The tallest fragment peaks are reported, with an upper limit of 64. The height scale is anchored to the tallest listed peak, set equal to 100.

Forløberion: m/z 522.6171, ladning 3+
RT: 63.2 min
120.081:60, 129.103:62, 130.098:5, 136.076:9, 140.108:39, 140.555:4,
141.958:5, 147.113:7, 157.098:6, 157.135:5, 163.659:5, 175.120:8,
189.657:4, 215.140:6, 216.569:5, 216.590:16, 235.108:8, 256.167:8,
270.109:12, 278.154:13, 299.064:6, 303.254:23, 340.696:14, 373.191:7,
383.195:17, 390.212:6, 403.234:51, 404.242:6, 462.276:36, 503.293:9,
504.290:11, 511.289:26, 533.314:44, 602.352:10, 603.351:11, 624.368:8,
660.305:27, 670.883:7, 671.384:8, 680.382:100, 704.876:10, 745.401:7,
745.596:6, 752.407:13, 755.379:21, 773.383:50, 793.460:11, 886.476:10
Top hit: DFKPGDLIFAK[Propionyl]MK
Probability: 0.90
Modified residues: propionylation on K11; Mass error: -1.8 ppm; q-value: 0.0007; Protein match: PC4 and SFRS1-interacting protein (PSIP1, O75475); Protein positions: 4-16; Species: Homo sapiens; Measured neutral mass: 1564.829 Da; Stretches of unproven order: D1-G5
Matched peaks: Imm-F (120.081), y1-H2O (129.103), y1 (147.113), a2 (235.108), AK[Propionyl] internal (256.167), PGD internal (270.109), y2 (278.154), y5²⁺ (340.696), b3-H2O (373.191), PGDL internal (383.195), FAK[Propionyl] internal (403.234), y3 (462.276), y8²⁺ (511.289), y4 (533.314), b6 (660.305), y5 (680.382), b7-H2O (755.379), b7 (773.383), y6 (793.460), b8 (886.476)

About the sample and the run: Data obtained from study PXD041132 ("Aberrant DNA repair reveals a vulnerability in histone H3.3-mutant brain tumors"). Sample origin: Homo sapiens. Enzyme used for proteolysis: trypsin. How were the spectra acquired? On Q Exactive HF, using HCD.